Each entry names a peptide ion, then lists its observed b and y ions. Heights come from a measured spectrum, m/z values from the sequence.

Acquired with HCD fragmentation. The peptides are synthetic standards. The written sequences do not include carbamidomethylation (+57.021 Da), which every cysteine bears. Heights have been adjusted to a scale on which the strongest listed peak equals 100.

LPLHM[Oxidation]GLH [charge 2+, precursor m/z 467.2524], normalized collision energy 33
156.077 / 100 = y1
410.710 / 61 = y7++
610.277 / 30 = y5
211.144 / 24 = b2
723.361 / 17 = y6
305.642 / 15 = y5++
473.218 / 12 = y4
820.413 / 12 = y7
326.182 / 10 = y3
362.184 / 9 = y6++
665.344 / 7 = b6
269.161 / 4 = y2

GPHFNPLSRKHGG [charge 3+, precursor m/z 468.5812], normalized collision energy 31
625.331 / 100 = y11++
641.348 / 80 = y6
426.246 / 72 = y8++
556.802 / 70 = y10++
851.485 / 45 = y8
553.252 / 40 = b5
270.120 / 33 = y3
292.140 / 30 = b3
965.528 / 25 = y9
325.656 / 22 = b6++
483.267 / 22 = y9++
155.081 / 20 = b2
133.061 / 18 = y2
567.812 / 12 = b10++
398.215 / 10 = y4
754.432 / 8 = y7

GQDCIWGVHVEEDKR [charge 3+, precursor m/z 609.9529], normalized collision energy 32
303.214 / 100 = y2
627.815 / 58 = y10++
186.087 / 41 = b2
821.886 / 29 = y13++
534.775 / 27 = y9++
456.730 / 22 = y7++
912.453 / 21 = y7
175.119 / 20 = y1
676.326 / 17 = y5
684.357 / 17 = y11++
775.394 / 17 = y6
1068.543 / 14 = y9
301.114 / 13 = b3
764.372 / 12 = y12++
1254.623 / 8 = y10
506.265 / 5 = y8++
547.283 / 5 = y4
418.241 / 4 = y3
461.145 / 3 = b4
1011.522 / 3 = y8
574.229 / 1 = b5

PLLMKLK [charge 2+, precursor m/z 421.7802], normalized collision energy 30
632.416 / 100 = y5
745.500 / 62 = y6
211.144 / 52 = b2
519.332 / 31 = y4
260.197 / 18 = y2
324.228 / 18 = b3
388.292 / 18 = y3
147.113 / 16 = y1
455.269 / 4 = b4
583.364 / 4 = b5
696.448 / 3 = b6

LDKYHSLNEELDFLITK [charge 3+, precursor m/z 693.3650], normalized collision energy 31
736.424 / 100 = y6
849.508 / 98 = y7
248.160 / 96 = y2
615.293 / 63 = b10++
621.397 / 58 = y5
978.551 / 54 = y8
361.245 / 51 = y3
729.349 / 45 = b12++
229.118 / 40 = b2
147.113 / 36 = y1
474.329 / 33 = y4
802.883 / 33 = b13++
744.367 / 31 = b6
1221.636 / 30 = y10
550.772 / 29 = b9++
1107.593 / 29 = y9
983.002 / 28 = y16++
486.251 / 26 = b8++
657.336 / 26 = b5
859.425 / 21 = b14++
925.488 / 21 = y15++
372.687 / 17 = b6++
429.229 / 17 = b7++
857.452 / 16 = b7
779.909 / 15 = y13++
520.277 / 13 = b4
1229.580 / 13 = b10
671.836 / 12 = b11++
971.495 / 12 = b8
1100.537 / 12 = b9
861.441 / 11 = y14++
329.171 / 4 = b5++
357.213 / 4 = b3
611.322 / 4 = y10++
1334.720 / 4 = y11
1421.752 / 4 = y12

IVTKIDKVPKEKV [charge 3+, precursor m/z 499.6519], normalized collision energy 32
600.372 / 100 = y5
642.898 / 95 = y11++
300.689 / 47 = y5++
213.160 / 37 = b2
692.432 / 35 = y12++
699.440 / 26 = y6
592.374 / 19 = y10++
246.181 / 17 = y2
528.327 / 13 = y9++
375.224 / 12 = y3
449.292 / 12 = b8++
1055.646 / 12 = y9
942.562 / 10 = y8
670.413 / 9 = b6
798.508 / 9 = b7
442.302 / 8 = b4
503.319 / 8 = y4
414.271 / 7 = y7++
555.386 / 7 = b5
897.577 / 7 = b8
118.086 / 6 = y1
314.207 / 5 = b3
350.224 / 5 = y6++
827.535 / 5 = y7
690.435 / 4 = b12++
399.758 / 2 = b7++
471.785 / 2 = y8++
626.387 / 2 = b11++

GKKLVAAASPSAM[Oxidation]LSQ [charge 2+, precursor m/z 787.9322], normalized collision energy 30
714.898 / 100 = b15++
147.076 / 97 = y1
234.108 / 77 = y2
614.840 / 57 = b13++
749.350 / 57 = y7
826.515 / 55 = b9
526.371 / 47 = b5
739.482 / 47 = b8
671.382 / 35 = b14++
597.408 / 32 = b6
836.382 / 30 = y8
668.445 / 26 = b7
1228.672 / 24 = b13
541.322 / 20 = b12++
427.303 / 19 = b4
347.193 / 18 = y3
494.228 / 16 = y4
186.124 / 15 = b2
1341.756 / 15 = b14
1081.636 / 14 = b12
314.219 / 11 = b3
1049.493 / 9 = y11
907.419 / 8 = y9

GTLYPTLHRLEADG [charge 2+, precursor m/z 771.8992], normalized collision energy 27
1108.575 / 100 = y10
554.791 / 44 = y10++
272.160 / 30 = b3
636.323 / 24 = y11++
641.351 / 21 = b11++
797.390 / 16 = y7
1271.638 / 11 = y11
660.331 / 8 = y6
734.383 / 8 = b13++
435.224 / 7 = b4
1011.522 / 7 = y9
676.870 / 5 = b12++
910.474 / 4 = y8
159.076 / 3 = b2
692.865 / 3 = y12++
743.388 / 3 = y13++
883.467 / 3 = b8
506.265 / 2 = y9++

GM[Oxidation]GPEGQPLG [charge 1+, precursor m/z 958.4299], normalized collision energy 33
673.261 / 100 = b7
286.176 / 96 = y3
754.373 / 49 = y8
488.181 / 45 = b5
697.352 / 36 = y7
545.202 / 26 = b6
883.398 / 23 = b9
189.123 / 21 = y2
205.064 / 17 = b2
262.086 / 17 = b3
414.235 / 15 = y4
770.314 / 13 = b8